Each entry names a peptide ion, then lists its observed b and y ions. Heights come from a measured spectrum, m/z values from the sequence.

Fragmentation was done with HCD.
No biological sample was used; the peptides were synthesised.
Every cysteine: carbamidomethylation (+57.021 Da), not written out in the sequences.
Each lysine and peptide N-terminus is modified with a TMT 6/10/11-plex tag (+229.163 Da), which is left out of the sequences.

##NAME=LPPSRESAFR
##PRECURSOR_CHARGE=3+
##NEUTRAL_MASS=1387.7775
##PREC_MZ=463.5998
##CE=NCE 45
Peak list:
MZ=175.12 rel_int=49 id=y1
MZ=322.19 rel_int=5 id=y2
MZ=343.25 rel_int=100 id=b1
MZ=383.20 rel_int=1 id=y6++
MZ=390.75 rel_int=3 id=b5++
MZ=393.22 rel_int=7 id=y3
MZ=440.31 rel_int=4 id=b2
MZ=455.27 rel_int=2 id=b6++
MZ=475.25 rel_int=6 id=y8++
MZ=480.26 rel_int=19 id=y4
MZ=498.79 rel_int=4 id=b7++
MZ=523.77 rel_int=15 id=y9++
MZ=534.31 rel_int=1 id=b8++
MZ=609.30 rel_int=14 id=y5
MZ=624.39 rel_int=2 id=b4
MZ=949.48 rel_int=2 id=y8

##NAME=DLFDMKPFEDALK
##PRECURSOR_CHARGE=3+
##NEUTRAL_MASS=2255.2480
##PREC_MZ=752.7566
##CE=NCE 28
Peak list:
MZ=345.20 rel_int=14 id=b1
MZ=376.28 rel_int=10 id=y1
MZ=458.28 rel_int=5 id=b2
MZ=489.36 rel_int=5 id=y2
MZ=560.40 rel_int=38 id=y3
MZ=604.84 rel_int=62 id=b6++
MZ=605.35 rel_int=29 id=b3
MZ=675.42 rel_int=10 id=y4
MZ=703.43 rel_int=5 id=y8++
MZ=720.38 rel_int=52 id=b4
MZ=768.95 rel_int=100 id=y9++
MZ=791.42 rel_int=19 id=b9++
MZ=804.47 rel_int=5 id=y5
MZ=826.46 rel_int=10 id=y10++
MZ=848.94 rel_int=48 id=b10++
MZ=899.99 rel_int=10 id=y11++
MZ=941.00 rel_int=5 id=b12++
MZ=956.54 rel_int=14 id=y12++
MZ=1048.59 rel_int=19 id=y7

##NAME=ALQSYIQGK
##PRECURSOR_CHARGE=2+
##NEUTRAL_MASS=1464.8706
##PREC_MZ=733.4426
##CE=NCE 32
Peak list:
MZ=301.21 rel_int=100 id=b1
MZ=376.28 rel_int=100 id=y1
MZ=414.29 rel_int=83 id=b2
MZ=433.30 rel_int=94 id=y2
MZ=542.35 rel_int=83 id=b3
MZ=561.36 rel_int=96 id=y3
MZ=629.38 rel_int=55 id=b4
MZ=674.44 rel_int=61 id=y4
MZ=792.45 rel_int=79 id=b5
MZ=837.50 rel_int=44 id=y5
MZ=905.53 rel_int=63 id=b6
MZ=924.54 rel_int=77 id=y6
MZ=1033.59 rel_int=40 id=b7
MZ=1052.59 rel_int=53 id=y7
MZ=1090.61 rel_int=32 id=b8
MZ=1165.68 rel_int=46 id=y8

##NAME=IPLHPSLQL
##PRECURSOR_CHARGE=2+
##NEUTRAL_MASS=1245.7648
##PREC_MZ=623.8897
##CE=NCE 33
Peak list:
MZ=260.16 rel_int=12 id=y2
MZ=343.25 rel_int=40 id=b1
MZ=345.73 rel_int=37 id=b4++
MZ=373.24 rel_int=6 id=y3
MZ=394.26 rel_int=5 id=b5++
MZ=437.77 rel_int=47 id=b6++
MZ=440.31 rel_int=2 id=b2
MZ=460.28 rel_int=2 id=y4
MZ=494.31 rel_int=29 id=b7++
MZ=553.39 rel_int=35 id=b3
MZ=557.33 rel_int=55 id=y5
MZ=558.34 rel_int=80 id=b8++
MZ=690.45 rel_int=100 id=b4
MZ=694.39 rel_int=3 id=y6
MZ=874.53 rel_int=3 id=b6
MZ=904.53 rel_int=8 id=y8
MZ=987.62 rel_int=4 id=b7

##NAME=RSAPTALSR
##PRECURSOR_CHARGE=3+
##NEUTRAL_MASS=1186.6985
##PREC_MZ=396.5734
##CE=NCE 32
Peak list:
MZ=175.12 rel_int=53 id=y1
MZ=193.64 rel_int=23 id=b1++
MZ=237.16 rel_int=27 id=b2++
MZ=262.15 rel_int=22 id=y2
MZ=272.67 rel_int=16 id=b3++
MZ=321.20 rel_int=10 id=b4++
MZ=322.69 rel_int=18 id=y6++
MZ=358.21 rel_int=8 id=y7++
MZ=371.72 rel_int=28 id=b5++
MZ=375.24 rel_int=43 id=y3
MZ=386.27 rel_int=3 id=b1
MZ=407.24 rel_int=69 id=b6++
MZ=446.27 rel_int=87 id=y4
MZ=463.78 rel_int=51 id=b7++
MZ=473.30 rel_int=4 id=b2
MZ=507.30 rel_int=30 id=b8++
MZ=547.32 rel_int=100 id=y5
MZ=644.37 rel_int=80 id=y6
MZ=715.41 rel_int=23 id=y7
MZ=742.44 rel_int=9 id=b5
MZ=802.44 rel_int=17 id=y8
MZ=813.48 rel_int=30 id=b6
MZ=926.56 rel_int=3 id=b7

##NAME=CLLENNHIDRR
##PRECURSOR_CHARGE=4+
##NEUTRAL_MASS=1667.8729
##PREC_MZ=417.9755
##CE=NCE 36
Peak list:
MZ=166.11 rel_int=1 id=y2++
MZ=175.12 rel_int=58 id=y1
MZ=280.17 rel_int=2 id=y4++
MZ=331.22 rel_int=12 id=y2
MZ=348.70 rel_int=9 id=y5++
MZ=390.20 rel_int=100 id=b1
MZ=405.72 rel_int=6 id=y6++
MZ=446.25 rel_int=2 id=y3
MZ=462.74 rel_int=16 id=y7++
MZ=503.28 rel_int=46 id=b2
MZ=527.26 rel_int=25 id=y8++
MZ=583.80 rel_int=6 id=y9++
MZ=616.37 rel_int=7 id=b3
MZ=745.41 rel_int=3 id=b4

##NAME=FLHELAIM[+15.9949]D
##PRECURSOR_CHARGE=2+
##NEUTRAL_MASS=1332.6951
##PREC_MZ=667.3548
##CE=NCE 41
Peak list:
MZ=281.08 rel_int=19 id=y2
MZ=377.24 rel_int=26 id=b1
MZ=378.72 rel_int=100 id=b4++
MZ=394.16 rel_int=2 id=y3
MZ=435.26 rel_int=32 id=b5++
MZ=470.78 rel_int=12 id=b6++
MZ=490.32 rel_int=68 id=b2
MZ=627.38 rel_int=40 id=b3
MZ=756.42 rel_int=45 id=b4
MZ=869.51 rel_int=17 id=b5
MZ=940.55 rel_int=8 id=b6

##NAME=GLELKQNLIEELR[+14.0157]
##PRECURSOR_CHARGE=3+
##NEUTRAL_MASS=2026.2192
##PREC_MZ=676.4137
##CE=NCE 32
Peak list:
MZ=189.13 rel_int=34 id=y1
MZ=287.19 rel_int=4 id=b1
MZ=302.22 rel_int=100 id=y2
MZ=400.28 rel_int=5 id=b2
MZ=431.26 rel_int=12 id=y3
MZ=500.33 rel_int=16 id=b5++
MZ=529.32 rel_int=11 id=b3
MZ=560.30 rel_int=4 id=y4
MZ=564.36 rel_int=13 id=b6++
MZ=621.38 rel_int=22 id=b7++
MZ=642.40 rel_int=3 id=b4
MZ=673.39 rel_int=6 id=y5
MZ=677.93 rel_int=27 id=b8++
MZ=693.42 rel_int=5 id=y9++
MZ=734.47 rel_int=18 id=b9++
MZ=749.96 rel_int=11 id=y10++
MZ=786.47 rel_int=4 id=y6
MZ=798.99 rel_int=24 id=b10++
MZ=814.48 rel_int=4 id=y11++
MZ=863.51 rel_int=61 id=b11++
MZ=871.02 rel_int=2 id=y12++
MZ=900.51 rel_int=8 id=y7
MZ=920.05 rel_int=10 id=b12++
MZ=1028.57 rel_int=3 id=y8

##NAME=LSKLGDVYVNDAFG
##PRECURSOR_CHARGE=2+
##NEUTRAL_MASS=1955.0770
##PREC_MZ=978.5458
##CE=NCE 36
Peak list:
MZ=223.11 rel_int=13 id=y2
MZ=343.25 rel_int=9 id=b1
MZ=430.29 rel_int=7 id=b2
MZ=586.38 rel_int=84 id=b7++
MZ=667.91 rel_int=100 id=b8++
MZ=717.44 rel_int=33 id=b9++
MZ=774.46 rel_int=22 id=b10++
MZ=787.54 rel_int=11 id=b3
MZ=831.98 rel_int=96 id=b11++
MZ=867.50 rel_int=13 id=b12++
MZ=900.63 rel_int=4 id=b4
MZ=1072.68 rel_int=27 id=b6
MZ=1171.75 rel_int=11 id=b7
MZ=1334.81 rel_int=9 id=b8

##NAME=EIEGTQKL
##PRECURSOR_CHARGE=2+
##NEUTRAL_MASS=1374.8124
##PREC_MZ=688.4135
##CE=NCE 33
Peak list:
MZ=359.21 rel_int=78 id=b1
MZ=472.30 rel_int=40 id=b2
MZ=489.36 rel_int=28 id=y2
MZ=601.34 rel_int=52 id=b3
MZ=617.42 rel_int=20 id=y3
MZ=622.87 rel_int=100 id=b7++
MZ=658.36 rel_int=17 id=b4
MZ=718.47 rel_int=9 id=y4
MZ=759.41 rel_int=19 id=b5
MZ=775.49 rel_int=48 id=y5
MZ=887.47 rel_int=24 id=b6
MZ=904.53 rel_int=40 id=y6
MZ=1017.61 rel_int=40 id=y7

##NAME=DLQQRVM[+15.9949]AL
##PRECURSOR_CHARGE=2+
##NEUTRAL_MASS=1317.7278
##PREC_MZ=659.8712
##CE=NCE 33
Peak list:
MZ=132.10 rel_int=9 id=y1
MZ=203.14 rel_int=17 id=y2
MZ=345.20 rel_int=100 id=b1
MZ=350.17 rel_int=17 id=y3
MZ=435.75 rel_int=57 id=b5++
MZ=449.24 rel_int=6 id=y4
MZ=458.28 rel_int=34 id=b2
MZ=485.29 rel_int=23 id=b6++
MZ=558.81 rel_int=29 id=b7++
MZ=586.34 rel_int=54 id=b3
MZ=594.32 rel_int=26 id=b8++
MZ=714.40 rel_int=20 id=b4
MZ=733.40 rel_int=6 id=y6
MZ=861.46 rel_int=9 id=y7
MZ=974.55 rel_int=17 id=y8